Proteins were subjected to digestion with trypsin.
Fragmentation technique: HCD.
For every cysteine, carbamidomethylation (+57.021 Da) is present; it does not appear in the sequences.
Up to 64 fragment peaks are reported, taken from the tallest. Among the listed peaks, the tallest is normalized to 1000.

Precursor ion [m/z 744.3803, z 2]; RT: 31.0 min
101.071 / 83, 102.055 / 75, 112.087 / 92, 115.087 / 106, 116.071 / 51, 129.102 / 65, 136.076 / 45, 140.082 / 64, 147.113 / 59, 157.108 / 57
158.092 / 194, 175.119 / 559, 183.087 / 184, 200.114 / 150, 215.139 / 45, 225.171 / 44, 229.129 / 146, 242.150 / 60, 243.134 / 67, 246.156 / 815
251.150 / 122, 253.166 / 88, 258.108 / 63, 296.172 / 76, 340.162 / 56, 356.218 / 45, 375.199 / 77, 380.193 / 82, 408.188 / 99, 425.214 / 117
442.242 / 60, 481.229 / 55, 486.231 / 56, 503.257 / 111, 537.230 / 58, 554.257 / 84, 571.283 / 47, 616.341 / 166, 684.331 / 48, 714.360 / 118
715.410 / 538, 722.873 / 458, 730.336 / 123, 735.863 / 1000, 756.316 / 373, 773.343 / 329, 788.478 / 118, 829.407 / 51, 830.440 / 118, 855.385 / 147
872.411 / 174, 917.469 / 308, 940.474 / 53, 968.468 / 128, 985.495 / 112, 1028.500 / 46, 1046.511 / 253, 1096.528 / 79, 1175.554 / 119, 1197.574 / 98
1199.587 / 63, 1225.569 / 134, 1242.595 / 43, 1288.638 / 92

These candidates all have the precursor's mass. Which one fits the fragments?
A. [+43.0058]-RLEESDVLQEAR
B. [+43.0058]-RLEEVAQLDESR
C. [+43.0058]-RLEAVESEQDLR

Answer: A

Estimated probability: 99%
Fragment matches: {"735.863": "p-NH3++", "246.156": "y2", "175.119": "y1", "715.410": "y6", "756.316": "b6-NH3", "773.343": "b6", "917.469": "y8", "1046.511": "y9", "158.092": "y1-NH3", "872.411": "b7", "616.341": "y5", "200.114": "b1", "855.385": "b7-NH3", "229.129": "y2-NH3", "1225.569": "b10-NH3", "968.468": "b8-NH3", "1175.554": "y10", "830.440": "y7", "425.214": "b3-NH3", "985.495": "b8", "503.257": "y4", "112.087": "immonium R-NH3", "1288.638": "y11", "554.257": "b4-NH3", "101.071": "immonium Q", "1096.528": "b9-NH3", "375.199": "y3", "296.172": "b2-NH3", "102.055": "immonium E", "243.134": "internal LE", "258.108": "internal QE", "442.242": "b3", "242.150": "internal LQ", "157.108": "y1-H2O", "486.231": "y4-NH3", "571.283": "b4", "1028.500": "y9-H2O", "215.139": "internal LE-CO", "1242.595": "b10"}